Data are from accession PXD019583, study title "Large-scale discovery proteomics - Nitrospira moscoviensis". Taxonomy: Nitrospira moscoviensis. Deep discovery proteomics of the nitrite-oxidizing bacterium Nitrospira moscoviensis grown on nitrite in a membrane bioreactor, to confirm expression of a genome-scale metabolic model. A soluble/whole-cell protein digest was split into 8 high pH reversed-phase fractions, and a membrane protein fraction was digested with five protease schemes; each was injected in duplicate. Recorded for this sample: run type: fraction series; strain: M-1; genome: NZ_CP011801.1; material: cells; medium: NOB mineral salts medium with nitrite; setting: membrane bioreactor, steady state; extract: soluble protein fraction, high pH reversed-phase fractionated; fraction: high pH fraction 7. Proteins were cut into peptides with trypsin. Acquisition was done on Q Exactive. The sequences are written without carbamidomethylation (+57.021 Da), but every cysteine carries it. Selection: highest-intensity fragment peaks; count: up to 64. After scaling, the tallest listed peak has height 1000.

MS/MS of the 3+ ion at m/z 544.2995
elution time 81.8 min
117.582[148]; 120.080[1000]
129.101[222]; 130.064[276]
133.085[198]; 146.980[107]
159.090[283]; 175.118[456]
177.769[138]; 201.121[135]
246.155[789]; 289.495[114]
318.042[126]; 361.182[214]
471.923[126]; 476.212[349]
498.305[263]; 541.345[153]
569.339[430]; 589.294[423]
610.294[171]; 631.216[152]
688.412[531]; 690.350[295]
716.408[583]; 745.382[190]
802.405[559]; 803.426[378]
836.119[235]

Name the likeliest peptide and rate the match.
RLVEAFLGGVLDDAR
Match confidence: 99%
Other candidates: none

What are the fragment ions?
175.118 y1, 246.155 y2, 361.182 y3, 476.212 y4, 589.294 y5, 745.382 y7, 802.405 y8, 498.305 b4, 569.339 b5, 716.408 b6, 541.345 a5, 688.412 a6, 120.080 imm(F)